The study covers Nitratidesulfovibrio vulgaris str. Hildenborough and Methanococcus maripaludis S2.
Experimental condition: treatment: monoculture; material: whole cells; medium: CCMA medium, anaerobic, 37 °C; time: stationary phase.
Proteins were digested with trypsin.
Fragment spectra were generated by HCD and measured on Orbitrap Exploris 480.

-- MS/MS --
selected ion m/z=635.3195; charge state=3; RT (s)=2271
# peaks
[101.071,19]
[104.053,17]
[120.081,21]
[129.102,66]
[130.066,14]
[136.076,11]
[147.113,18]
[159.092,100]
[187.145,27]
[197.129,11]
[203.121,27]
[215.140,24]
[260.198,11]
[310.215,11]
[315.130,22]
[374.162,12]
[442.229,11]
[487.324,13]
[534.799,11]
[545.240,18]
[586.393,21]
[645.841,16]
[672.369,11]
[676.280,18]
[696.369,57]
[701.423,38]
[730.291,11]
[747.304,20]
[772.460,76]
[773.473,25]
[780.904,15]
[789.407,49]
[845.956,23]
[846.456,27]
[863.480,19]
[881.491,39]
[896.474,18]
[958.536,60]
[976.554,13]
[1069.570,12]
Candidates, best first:
1. MVNEAMAAQWADVNIIK [99%]
Elemental formula: C83H134N22O25S2; Error: +1.8 ppm; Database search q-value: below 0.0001; Protein: DUF2193 domain-containing protein (MMP0961, Q6LYM9); Location: 8-24; Protein's organism: Methanococcus maripaludis; Observed mass: 1902.937 Da; Residues whose order the peaks leave open: M1-A5, A7-Q9
Ions assigned: 101.071 -> imm. Q, 104.053 -> imm. M, 129.102 -> y1-H2O, 147.113 -> y1, 159.092 -> imm. W, 187.145 -> y3^2, 203.121 -> a2, 260.198 -> y2, 315.130 -> internal NEA, 442.229 -> internal DVNI, 487.324 -> y4, 534.799 -> y9-H2O^2, 545.240 -> b5, 586.393 -> y5, 676.280 -> b6, 701.423 -> y6, 730.291 -> b7-NH3, 772.460 -> y7, 958.536 -> y8, 1069.570 -> y9-NH3